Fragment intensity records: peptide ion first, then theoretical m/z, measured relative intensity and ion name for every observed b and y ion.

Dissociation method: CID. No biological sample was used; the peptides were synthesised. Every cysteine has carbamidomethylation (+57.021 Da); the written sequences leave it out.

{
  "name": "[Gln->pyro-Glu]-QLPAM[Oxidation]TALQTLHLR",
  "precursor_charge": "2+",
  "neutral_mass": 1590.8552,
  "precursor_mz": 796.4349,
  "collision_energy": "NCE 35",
  "peaks": [[288.203, 7, "y2"], [322.176, 3, "b3"], [393.213, 4, "b4"], [425.262, 25, "y3"], [476.290, 1, "y8²⁺"], [538.346, 14, "y4"], [540.249, 5, "b5"], [600.332, 8, "y10²⁺"], [635.850, 1, "y11²⁺"], [639.394, 30, "y5"], [641.296, 5, "b6"], [652.837, 33, "b12²⁺"], [684.377, 100, "y12²⁺"], [712.333, 6, "b7"], [767.452, 32, "y6"], [825.417, 6, "b8"], [880.536, 31, "y7"], [951.573, 21, "y8"], [953.476, 2, "b9"], [1052.621, 24, "y9"], [1054.524, 5, "b10"], [1199.656, 2, "y10"], [1270.694, 1, "y11"], [1304.667, 8, "b12"], [1417.751, 6, "b13"]]
}

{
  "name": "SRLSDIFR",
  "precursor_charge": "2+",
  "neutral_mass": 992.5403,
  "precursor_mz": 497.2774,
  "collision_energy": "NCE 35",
  "peaks": [[175.119, 12, "y1"], [244.140, 5, "b2"], [322.187, 3, "y2"], [357.224, 2, "b3"], [410.222, 2, "b7²⁺"], [435.271, 100, "y3"], [444.257, 4, "b4"], [453.761, 7, "y7²⁺"], [550.298, 3, "y4"], [559.283, 98, "b5"], [637.330, 11, "y5"], [672.367, 16, "b6"], [750.414, 23, "y6"], [819.436, 18, "b7"]]
}

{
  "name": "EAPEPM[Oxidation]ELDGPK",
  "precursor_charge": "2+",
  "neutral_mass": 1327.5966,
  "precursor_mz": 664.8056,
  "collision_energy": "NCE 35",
  "peaks": [[301.187, 2, "y3"], [416.214, 1, "y4"], [451.718, 28, "y8²⁺"], [529.298, 2, "y5"], [564.766, 100, "y10²⁺"], [600.284, 3, "y11²⁺"], [902.429, 22, "y8"], [1128.524, 2, "y10"]]
}

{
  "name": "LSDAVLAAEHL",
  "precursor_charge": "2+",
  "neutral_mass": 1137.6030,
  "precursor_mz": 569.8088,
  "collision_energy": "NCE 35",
  "peaks": [[201.123, 5, "b2"], [269.161, 8, "y2"], [316.150, 17, "b3"], [327.184, 2, "y6²⁺"], [376.719, 1, "y7²⁺"], [387.187, 14, "b4"], [398.203, 14, "y3"], [469.241, 57, "y4"], [469.751, 15, "y9²⁺"], [486.256, 55, "b5"], [504.261, 76, "b10²⁺"], [513.267, 39, "y10²⁺"], [540.278, 73, "y5"], [599.340, 28, "b6"], [653.362, 100, "y6"], [670.377, 33, "b7"], [741.414, 11, "b8"], [752.430, 31, "y7"], [823.467, 15, "y8"], [870.457, 6, "b9"], [938.494, 25, "y9"], [1007.516, 5, "b10"], [1025.526, 6, "y10"]]
}

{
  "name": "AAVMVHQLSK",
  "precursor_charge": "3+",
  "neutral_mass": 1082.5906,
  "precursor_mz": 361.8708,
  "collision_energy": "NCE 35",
  "peaks": [[143.081, 7, "b2"], [242.150, 2, "b3"], [306.677, 1, "y5²⁺"], [356.211, 2, "y6²⁺"], [421.731, 17, "y7²⁺"], [471.265, 100, "y8²⁺"], [506.784, 8, "y9²⁺"]]
}

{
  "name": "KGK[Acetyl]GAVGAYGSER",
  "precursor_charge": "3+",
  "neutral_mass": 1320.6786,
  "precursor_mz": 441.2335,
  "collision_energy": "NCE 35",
  "peaks": [[175.119, 2, "y1"], [207.129, 1, "b4²⁺"], [292.182, 7, "b6²⁺"], [304.162, 3, "y2"], [306.143, 51, "y5²⁺"], [320.692, 8, "b7²⁺"], [341.661, 20, "y6²⁺"], [356.229, 82, "b3"], [370.172, 25, "y7²⁺"], [391.194, 18, "y3"], [413.251, 2, "b4"], [419.706, 8, "y8²⁺"], [448.215, 100, "y4"], [455.225, 5, "y9²⁺"], [466.253, 14, "b10²⁺"], [484.288, 9, "b5"], [509.769, 3, "b11²⁺"], [574.291, 2, "b12²⁺"], [583.356, 25, "b6"], [597.299, 1, "y12²⁺"], [611.278, 53, "y5"], [640.378, 12, "b7"], [682.315, 3, "y6"], [711.415, 48, "b8"], [739.337, 7, "y7"]]
}

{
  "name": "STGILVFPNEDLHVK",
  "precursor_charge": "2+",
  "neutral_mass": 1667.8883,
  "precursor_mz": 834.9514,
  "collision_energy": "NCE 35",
  "peaks": [[359.193, 3, "b4"], [383.240, 3, "y3"], [472.277, 6, "b5"], [476.248, 1, "y8²⁺"], [496.324, 3, "y4"], [549.783, 5, "y9²⁺"], [571.345, 11, "b6"], [611.351, 2, "y5"], [655.859, 6, "y11²⁺"], [712.364, 2, "b13²⁺"], [718.413, 8, "b7"], [740.394, 4, "y6"], [854.437, 3, "y7"], [951.489, 80, "y8"], [1098.558, 100, "y9"], [1173.579, 2, "b11"], [1197.626, 30, "y10"], [1286.663, 1, "b12"], [1310.710, 13, "y11"], [1423.794, 2, "y12"], [1522.790, 2, "b14"]]
}

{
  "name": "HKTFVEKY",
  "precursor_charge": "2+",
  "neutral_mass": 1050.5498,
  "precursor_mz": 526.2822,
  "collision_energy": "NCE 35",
  "peaks": [[182.081, 12, "y1"], [266.161, 11, "b2"], [269.647, 2, "y4²⁺"], [307.176, 7, "b5²⁺"], [310.176, 12, "y2"], [367.209, 4, "b3"], [371.698, 4, "b6²⁺"], [435.745, 100, "b7²⁺"], [439.219, 9, "y3"], [457.753, 4, "y7²⁺"], [514.277, 3, "b4"], [538.287, 3, "y4"], [613.346, 12, "b5"], [685.356, 8, "y5"], [742.388, 33, "b6"], [786.403, 24, "y6"], [870.483, 11, "b7"], [914.498, 3, "y7"]]
}

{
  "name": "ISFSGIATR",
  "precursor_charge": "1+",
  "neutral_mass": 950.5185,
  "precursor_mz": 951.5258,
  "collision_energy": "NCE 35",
  "peaks": [[276.167, 8, "y2"], [347.204, 33, "y3"], [348.192, 6, "b3"], [435.224, 8, "b4"], [460.288, 31, "y4"], [492.245, 89, "b5"], [517.309, 97, "y5"], [604.341, 75, "y6"], [605.329, 47, "b6"], [676.366, 39, "b7"], [751.410, 100, "y7"], [777.414, 17, "b8"], [838.442, 44, "y8"]]
}

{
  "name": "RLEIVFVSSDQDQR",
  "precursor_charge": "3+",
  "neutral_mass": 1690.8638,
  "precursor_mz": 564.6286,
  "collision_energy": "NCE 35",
  "peaks": [[175.119, 5, "y1"], [273.635, 6, "y4²⁺"], [303.178, 14, "y2"], [306.197, 2, "b5²⁺"], [331.149, 3, "y5²⁺"], [374.665, 9, "y6²⁺"], [379.732, 18, "b6²⁺"], [418.204, 52, "y3"], [429.266, 100, "b7²⁺"], [467.715, 15, "y8²⁺"], [472.782, 58, "b8²⁺"], [512.319, 9, "b4"], [516.298, 3, "b9²⁺"], [541.249, 17, "y9²⁺"], [546.263, 43, "y4"], [573.811, 5, "b10²⁺"], [590.783, 2, "y10²⁺"], [611.388, 34, "b5"], [637.841, 18, "b11²⁺"], [661.290, 31, "y5"], [695.354, 11, "b12²⁺"], [748.322, 35, "y6"], [758.456, 54, "b6"], [759.383, 54, "b13²⁺"], [835.354, 51, "y7"], [857.524, 46, "b7"], [934.422, 5, "y8"], [944.556, 8, "b8"]]
}

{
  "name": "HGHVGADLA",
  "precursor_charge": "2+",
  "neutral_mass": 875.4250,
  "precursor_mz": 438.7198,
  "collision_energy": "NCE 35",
  "peaks": [[203.139, 7, "y2"], [244.622, 2, "b5²⁺"], [280.140, 3, "b6²⁺"], [318.166, 2, "y3"], [332.147, 5, "b3"], [337.654, 67, "b7²⁺"], [389.203, 2, "y4"], [394.196, 100, "b8²⁺"], [431.215, 9, "b4"], [488.236, 2, "b5"], [545.293, 5, "y6"], [559.274, 8, "b6"], [674.300, 20, "b7"], [787.385, 1, "b8"]]
}

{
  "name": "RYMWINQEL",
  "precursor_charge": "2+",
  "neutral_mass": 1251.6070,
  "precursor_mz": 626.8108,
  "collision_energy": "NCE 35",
  "peaks": [[261.145, 4, "y2"], [320.172, 2, "b2"], [375.691, 1, "b5²⁺"], [389.203, 4, "y3"], [432.713, 2, "b6²⁺"], [451.212, 18, "b3"], [496.742, 20, "b7²⁺"], [503.246, 29, "y4"], [561.263, 100, "b8²⁺"], [616.330, 8, "y5"], [637.292, 22, "b4"], [750.376, 52, "b5"], [802.409, 10, "y6"], [864.419, 11, "b6"], [992.477, 16, "b7"], [1121.520, 5, "b8"]]
}